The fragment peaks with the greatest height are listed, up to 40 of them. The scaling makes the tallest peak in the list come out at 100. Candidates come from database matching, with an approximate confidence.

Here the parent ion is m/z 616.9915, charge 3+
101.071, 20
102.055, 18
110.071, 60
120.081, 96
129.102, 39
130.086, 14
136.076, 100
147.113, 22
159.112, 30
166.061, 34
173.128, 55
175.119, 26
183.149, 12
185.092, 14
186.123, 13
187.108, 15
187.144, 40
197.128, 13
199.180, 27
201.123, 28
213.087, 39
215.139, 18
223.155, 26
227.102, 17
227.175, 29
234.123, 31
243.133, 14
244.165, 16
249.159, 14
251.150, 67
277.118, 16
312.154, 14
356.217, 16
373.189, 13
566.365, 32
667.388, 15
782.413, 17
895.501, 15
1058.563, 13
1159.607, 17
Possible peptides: {"LHPDVQTYLDEHLLR": 0.99}
Chemical formula: C83H129N23O25; Precursor error: -0.2 ppm; Share of listed intensity explained: 36%; Order not fixed by the main ion series: L1-H2, P3-Q6, E11-L14
Identified fragments:
175.119 → y1+ +R
667.388 → y5+
782.413 → y6+ +D
895.501 → y7+ +L
1058.563 → y8+ +Y
1159.607 → y9+ +T
251.150 → b2+ +LH
223.155 → a2+
312.154 → int(PDV)
101.071 → imm Q
102.055 → imm E
110.071 → imm H
136.076 → imm Y

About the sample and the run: The sample was taken from Drosophila melanogaster. The enzyme used for digestion was trypsin. Instrument used: Q Exactive. Fragmentation used: HCD.